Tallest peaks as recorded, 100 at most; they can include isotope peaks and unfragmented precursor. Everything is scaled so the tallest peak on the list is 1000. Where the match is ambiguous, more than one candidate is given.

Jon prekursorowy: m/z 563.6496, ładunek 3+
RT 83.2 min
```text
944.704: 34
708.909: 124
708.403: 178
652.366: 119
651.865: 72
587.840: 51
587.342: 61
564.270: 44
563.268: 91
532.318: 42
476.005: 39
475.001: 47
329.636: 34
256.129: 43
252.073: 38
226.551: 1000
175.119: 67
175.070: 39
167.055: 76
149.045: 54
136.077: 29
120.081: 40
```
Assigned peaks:
- imm(F), 120.081
- b2, 175.070
- y1, 175.119
- b3-H2O, 256.129
- y4, 532.318
- y10++, 587.342
- y10++ M+1, 587.840
- y11++, 651.865
- y12++, 708.403
- y12++ M+1, 708.909
First choice: SSVLETIVGRDFLPR (confidence 0.90)
PTMs: none
Calculated mass: 1687.9257 Da
Precursor mass error: +0.7 ppm
Matched intensity: 31%
Neutral mass: 1687.927 Da
Residues the ladder does not order: T6-D11, F12-P14

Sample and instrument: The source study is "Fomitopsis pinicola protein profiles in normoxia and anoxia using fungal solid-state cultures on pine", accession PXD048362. The biological material was derived from Fomitopsis pinicola. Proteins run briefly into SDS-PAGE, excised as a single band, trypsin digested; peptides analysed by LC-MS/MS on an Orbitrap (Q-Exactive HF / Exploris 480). Cleavage enzyme: trypsin. Note that the instrument was Orbitrap Exploris 480.